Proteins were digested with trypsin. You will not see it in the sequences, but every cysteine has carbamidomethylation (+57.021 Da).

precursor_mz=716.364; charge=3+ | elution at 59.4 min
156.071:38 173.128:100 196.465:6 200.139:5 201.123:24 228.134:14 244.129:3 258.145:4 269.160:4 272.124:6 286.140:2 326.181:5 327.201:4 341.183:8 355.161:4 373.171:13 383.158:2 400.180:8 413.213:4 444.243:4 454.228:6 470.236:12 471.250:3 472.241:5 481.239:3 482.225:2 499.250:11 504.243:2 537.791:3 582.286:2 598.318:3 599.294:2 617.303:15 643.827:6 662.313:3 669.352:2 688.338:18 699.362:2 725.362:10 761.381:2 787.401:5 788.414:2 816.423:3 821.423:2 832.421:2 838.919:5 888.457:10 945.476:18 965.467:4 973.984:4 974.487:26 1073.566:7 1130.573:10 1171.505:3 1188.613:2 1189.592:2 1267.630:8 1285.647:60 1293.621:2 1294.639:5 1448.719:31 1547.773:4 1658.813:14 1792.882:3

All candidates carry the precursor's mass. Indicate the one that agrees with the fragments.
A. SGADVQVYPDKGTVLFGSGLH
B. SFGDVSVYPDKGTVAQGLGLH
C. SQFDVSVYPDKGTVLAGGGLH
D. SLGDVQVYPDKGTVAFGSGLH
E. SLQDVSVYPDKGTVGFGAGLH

D. Count the b and y ions that match: 5 for A, 4 for B, 3 for C, 20 for D and 4 for E.

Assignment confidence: 0.99
Explained peaks: a2 = 173.128, y13 = 1285.647, y14 = 1448.719, b2 = 201.123, y10 = 945.476, y7 = 688.338, y6 = 617.303, y16-NH3 = 1658.813, int(VQ) = 228.134, b4 = 373.171, y5 = 470.236, int(PDKGT) = 499.250, y9 = 888.457, y13-H2O = 1267.630, int(GDVQ) = 400.180, int(PDK) = 341.183, y11 = 1073.566, b5-H2O = 454.228, int(GDV) = 272.124, b5 = 472.241, int(VQ-CO) = 200.139, y3 = 326.181, y8 = 787.401, y19-NH3^2 = 965.467, b4-H2O = 355.161, y2 = 269.160, a5 = 444.243, b3 = 258.145, y15 = 1547.773, int(VQV) = 327.201, y4 = 413.213, y19^2 = 973.984, int(PDKGTV) = 598.318, int(DK) = 244.129, b6-H2O = 582.286, int(YPDK) = 504.243, y6-H2O = 599.294, b7 = 699.362, y12 = 1188.613, int(LGD) = 286.140